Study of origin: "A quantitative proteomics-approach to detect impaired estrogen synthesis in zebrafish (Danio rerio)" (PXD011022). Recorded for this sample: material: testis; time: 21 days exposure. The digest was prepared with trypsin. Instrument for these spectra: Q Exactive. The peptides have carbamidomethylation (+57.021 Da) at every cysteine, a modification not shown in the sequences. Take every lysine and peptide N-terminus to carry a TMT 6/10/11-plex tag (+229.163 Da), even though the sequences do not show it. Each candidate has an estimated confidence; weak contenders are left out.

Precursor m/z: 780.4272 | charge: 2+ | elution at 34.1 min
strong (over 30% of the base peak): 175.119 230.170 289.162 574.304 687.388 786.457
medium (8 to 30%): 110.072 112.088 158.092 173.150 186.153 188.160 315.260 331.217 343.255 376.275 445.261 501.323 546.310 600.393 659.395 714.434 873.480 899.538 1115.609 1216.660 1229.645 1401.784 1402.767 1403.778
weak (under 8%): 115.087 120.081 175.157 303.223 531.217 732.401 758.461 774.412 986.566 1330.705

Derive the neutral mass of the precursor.
Taking the proton mass 1.00728 off the m/z and then multiplying by 2 gives 1558.840 Da.

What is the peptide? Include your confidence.
TNEIVILSGDGGR
Match confidence: 0.99
Other candidates: -

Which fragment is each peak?
* 112.09 = immonium R-NH3
* 158.09 = y1-NH3+
* 175.12 = y1+
* 230.17 = intact tag
* 289.16 = y3+
* 303.22 = a1+
* 331.22 = b1+
* 445.26 = b2+
* 531.22 = y6-NH3+
* 546.31 = a3+
* 574.30 = b3+
* 659.40 = a4+
* 687.39 = b4+
* 758.46 = a5+
* 774.41 = y8+
* 786.46 = b5+
* 873.48 = y9+
* 899.54 = b6+
* 986.57 = y10+
* 1115.61 = y11+
* 1229.65 = y12+

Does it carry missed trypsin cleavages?
It has none.

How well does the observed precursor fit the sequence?
The deviation from the calculated m/z of 780.4332 is -7.6 ppm.

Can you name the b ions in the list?
b1, b2, b3, b4, b5 and b6.